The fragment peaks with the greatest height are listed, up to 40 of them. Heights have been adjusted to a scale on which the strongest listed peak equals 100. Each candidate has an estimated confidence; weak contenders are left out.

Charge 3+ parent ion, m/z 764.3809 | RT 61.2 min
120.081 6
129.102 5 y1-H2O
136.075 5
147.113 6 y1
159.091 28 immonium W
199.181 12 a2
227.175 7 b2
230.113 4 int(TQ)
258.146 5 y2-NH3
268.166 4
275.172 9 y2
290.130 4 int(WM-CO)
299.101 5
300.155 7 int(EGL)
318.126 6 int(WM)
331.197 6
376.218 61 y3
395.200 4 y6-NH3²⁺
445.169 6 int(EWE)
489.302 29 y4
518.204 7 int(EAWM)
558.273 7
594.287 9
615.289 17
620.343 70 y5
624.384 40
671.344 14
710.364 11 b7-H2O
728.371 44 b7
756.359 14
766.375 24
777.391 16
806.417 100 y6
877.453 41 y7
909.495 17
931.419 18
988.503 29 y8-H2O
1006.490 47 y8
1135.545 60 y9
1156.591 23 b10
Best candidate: LLTDVEGLEWEEAWMITQK (0.99)
Calculated mass: 2290.1191 Da
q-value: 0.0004
From protein: Alpha-1,4 glucan phosphorylase (PPAR00522_LOCUS10682, A0A7S0V133)
Residues: 385-403
Residues whose order the peaks leave open: T3-G7, L8-W10

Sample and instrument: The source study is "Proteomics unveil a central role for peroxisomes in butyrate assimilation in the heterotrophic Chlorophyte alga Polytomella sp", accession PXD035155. The sample originates from Polytomella sp. SAG 198.80. The digestion used trypsin. Mass spectrometer used: Q Exactive HF.